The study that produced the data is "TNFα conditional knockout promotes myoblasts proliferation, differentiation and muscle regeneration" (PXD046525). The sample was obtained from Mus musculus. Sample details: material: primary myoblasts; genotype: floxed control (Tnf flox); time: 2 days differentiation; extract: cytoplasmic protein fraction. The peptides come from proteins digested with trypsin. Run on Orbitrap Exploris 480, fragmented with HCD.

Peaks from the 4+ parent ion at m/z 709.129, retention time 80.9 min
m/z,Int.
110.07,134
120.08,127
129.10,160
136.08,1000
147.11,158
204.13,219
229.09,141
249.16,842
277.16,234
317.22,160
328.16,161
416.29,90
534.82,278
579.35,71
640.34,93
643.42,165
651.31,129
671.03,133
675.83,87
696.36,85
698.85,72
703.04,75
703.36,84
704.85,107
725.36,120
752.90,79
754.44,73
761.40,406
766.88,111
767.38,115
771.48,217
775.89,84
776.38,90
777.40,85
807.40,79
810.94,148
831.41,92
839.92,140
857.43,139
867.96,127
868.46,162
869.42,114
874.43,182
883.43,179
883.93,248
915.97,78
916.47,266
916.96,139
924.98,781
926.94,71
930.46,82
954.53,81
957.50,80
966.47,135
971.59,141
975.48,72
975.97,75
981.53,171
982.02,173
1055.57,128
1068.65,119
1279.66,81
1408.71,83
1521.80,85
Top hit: VPSGFYVGSYVHGVTQSPSLQNLVLGK, probability 99%
Formula: C130H201N33O38
Cleavages seen: 15 of 26
Protein match: Elongation factor Ts, mitochondrial (Tsfm, Q9CZR8)
Taxon: Mus musculus
Precursor neutral mass: 2832.487 Da
Identified fragments: 147.11 [y1 +K], 204.13 [y2 +G], 317.22 [y3 +L], 416.29 [y4 +V], 643.42 [y6 +NL], 771.48 [y7 +Q], 971.59 [y9 +SL], 1068.65 [y10 +P], 534.82 [y10²⁺], 651.31 [b6], 807.40 [b8 +VG], 675.83 [b13²⁺], 725.36 [b14²⁺ +V], 775.89 [b15²⁺ +T], 839.92 [b16²⁺ +Q], 883.43 [b17²⁺ +S], 975.48 [b19²⁺ +PS], 129.10 [y1-H2O], 754.44 [y7-NH3], 766.88 [b15-H2O²⁺], 831.41 [b16-NH3²⁺], 874.43 [b17-H2O²⁺], 966.47 [b19-H2O²⁺], 110.07 [imm H], 120.08 [imm F], 136.08 [imm Y], 883.93 [b17²⁺ 13C]
Probably mixed in: YLNNVIESHTDFIFATIK, 3+, precursor 709.04. Ions: 277.16 [b2], 954.53 [y8], 1055.57 [y9], 1279.66 [y11], 1408.71 [y12], 1521.80 [y13]